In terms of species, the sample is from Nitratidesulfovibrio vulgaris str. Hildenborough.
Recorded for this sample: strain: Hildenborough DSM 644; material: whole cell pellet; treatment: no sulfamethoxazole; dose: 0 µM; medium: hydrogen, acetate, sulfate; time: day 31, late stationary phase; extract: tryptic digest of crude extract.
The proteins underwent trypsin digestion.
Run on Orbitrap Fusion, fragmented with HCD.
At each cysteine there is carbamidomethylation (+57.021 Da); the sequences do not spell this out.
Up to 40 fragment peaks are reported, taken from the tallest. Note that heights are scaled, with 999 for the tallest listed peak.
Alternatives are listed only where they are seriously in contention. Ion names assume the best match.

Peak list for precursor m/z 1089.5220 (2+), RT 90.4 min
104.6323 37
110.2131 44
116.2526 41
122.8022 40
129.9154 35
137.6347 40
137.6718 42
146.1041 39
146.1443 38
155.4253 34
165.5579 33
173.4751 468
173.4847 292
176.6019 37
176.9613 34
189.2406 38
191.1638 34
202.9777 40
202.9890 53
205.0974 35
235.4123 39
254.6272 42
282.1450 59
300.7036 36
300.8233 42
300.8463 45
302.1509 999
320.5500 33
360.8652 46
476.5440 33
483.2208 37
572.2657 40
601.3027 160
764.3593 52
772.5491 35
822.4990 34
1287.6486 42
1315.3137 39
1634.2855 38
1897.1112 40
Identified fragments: 205.10 -> y1 +W, 302.15 -> y2 +P, 601.30 -> y5 +PTT, 764.36 -> y6 +Y, 572.27 -> b6, 483.22 -> b5-H2O
Call: ETAQAALDTQLGSQYPTTPW - 90%
Modifications: none
Molecular formula: C96H144N24O34
Theoretical neutral mass: 2177.0277 Da
Error: +0.8 ppm
Bonds covered: 5 of 19
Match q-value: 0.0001
Source protein: Glycosyl transferase, group 2 family protein (DVU_2059, Q72AD8)
Neutral mass: 2177.029 Da